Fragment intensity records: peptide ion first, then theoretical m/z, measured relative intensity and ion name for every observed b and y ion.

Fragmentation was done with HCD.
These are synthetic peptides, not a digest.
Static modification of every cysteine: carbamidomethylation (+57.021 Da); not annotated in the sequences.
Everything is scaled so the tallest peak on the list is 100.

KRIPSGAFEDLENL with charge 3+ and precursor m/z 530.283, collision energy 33
1214.65: 1 b11
1101.57: 7 b10
986.54: 2 b9
857.50: 3 b8
730.87: 4 y13^2
729.37: 5 b13^2
710.43: 7 b7
672.35: 16 b12^2
639.39: 2 b6
607.83: 24 b11^2
582.37: 1 b5
551.29: 100 b10^2
495.34: 1 b4
493.77: 13 b9^2
429.25: 10 b8^2
398.29: 3 b3
375.19: 1 y3
355.72: 4 b7^2
320.20: 1 b6^2
285.20: 2 b2
246.14: 14 y2
132.10: 31 y1

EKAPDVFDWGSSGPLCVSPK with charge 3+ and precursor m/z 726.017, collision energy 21
1389.65: 2 y13
1376.61: 7 b13
1319.59: 5 b12
1274.62: 4 y12
1232.56: 10 b11
1145.53: 12 b10
1088.54: 58 y11
1031.52: 29 y10
966.94: 11 b18^2
959.95: 7 y18^2
944.49: 57 y9
924.44: 23 y17^2
923.43: 21 b17^2
902.43: 45 b8
873.89: 6 b16^2
857.45: 90 y8
818.40: 3 y15^2
800.43: 100 y7
793.88: 7 b15^2
787.40: 19 b7
768.86: 18 y14^2
703.38: 7 y6
695.33: 14 y13^2
688.81: 37 b13^2
660.30: 26 b12^2
640.33: 20 b6
637.81: 41 y12^2
616.78: 27 b11^2
590.30: 18 y5
573.27: 22 b10^2
544.77: 36 y11^2
544.76: 36 b9^2
541.26: 4 b5
516.26: 32 y10^2
472.75: 36 y9^2
451.72: 4 b8^2
430.27: 11 y4
429.23: 42 y8^2
400.72: 58 y7^2
331.20: 55 y3
329.18: 17 b3
295.65: 1 y5^2
258.14: 5 b2
244.17: 32 y2
147.11: 3 y1

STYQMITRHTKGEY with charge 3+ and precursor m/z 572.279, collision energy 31
1235.62: 6 y10
1104.58: 4 y9
991.50: 7 y8
890.45: 2 y7
814.40: 8 y13^2
767.38: 6 b13^2
763.87: 100 y12^2
734.35: 5 y6
702.86: 1 b12^2
682.34: 59 y11^2
674.35: 28 b11^2
618.31: 59 y10^2
610.30: 2 b10^2
597.29: 6 y5
552.79: 20 y9^2
496.25: 17 y8^2
496.24: 17 y4
491.24: 1 b8^2
480.21: 2 b4
445.73: 3 y7^2
368.15: 1 y3
352.15: 1 b3
311.12: 1 y2
189.09: 33 b2
182.08: 16 y1

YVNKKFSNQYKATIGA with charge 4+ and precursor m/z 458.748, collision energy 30
1272.64: 2 b10
1109.57: 3 b9
786.91: 9 b13^2
736.39: 18 b12^2
723.40: 6 y7
700.87: 14 b11^2
636.82: 11 b10^2
633.37: 4 b5
581.65: 4 b15^3
555.29: 9 b9^2
524.94: 16 b13^3
505.28: 7 b4
491.26: 3 b8^2
485.94: 6 y13^3
377.18: 7 b3
263.14: 24 b2
147.08: 100 y2

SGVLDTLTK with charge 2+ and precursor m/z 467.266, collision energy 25
846.49: 7 y8
789.47: 12 y7
787.42: 1 b8
690.40: 100 y6
686.37: 1 b7
577.32: 43 y5
573.29: 1 b6
472.24: 1 b5
462.29: 9 y4
423.75: 1 y8^2
395.24: 17 y7^2
361.24: 2 y3
357.21: 4 b4
345.71: 2 y6^2
248.16: 7 y2
244.13: 43 b3
147.11: 3 y1
145.06: 12 b2

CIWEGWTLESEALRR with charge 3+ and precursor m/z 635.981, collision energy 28
873.45: 4 y14^2
816.91: 100 y13^2
723.87: 23 y12^2
659.35: 22 y11^2
630.84: 3 y10^2
589.24: 1 b4
537.80: 2 y9^2
515.34: 1 y4
487.27: 1 y8^2
460.20: 3 b3
430.73: 1 y7^2
366.21: 1 y6^2
274.12: 11 b2
258.17: 1 y4^2
175.12: 1 y1

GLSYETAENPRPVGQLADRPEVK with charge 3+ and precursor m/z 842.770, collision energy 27
1308.73: 3 y12
1218.57: 2 b11
1190.60: 3 b22^2
1178.60: 44 y21^2
1141.06: 9 b21^2
1135.08: 28 y20^2
1112.61: 2 y10
1053.55: 69 y19^2
989.03: 100 y18^2
965.42: 3 b9
938.51: 51 y17^2
927.53: 2 y8
902.99: 41 y16^2
851.38: 3 b8
838.47: 39 y15^2
814.44: 5 y7
800.39: 2 b15^2
781.44: 51 y14^2
732.92: 2 y13^2
722.34: 3 b7
654.87: 7 y12^2
651.30: 3 b6
628.38: 9 y5
556.81: 2 y10^2
550.25: 7 b5
472.28: 2 y4
421.21: 3 b4
314.69: 3 y5^2
258.14: 23 b3
246.18: 10 y2
171.11: 23 b2
147.11: 4 y1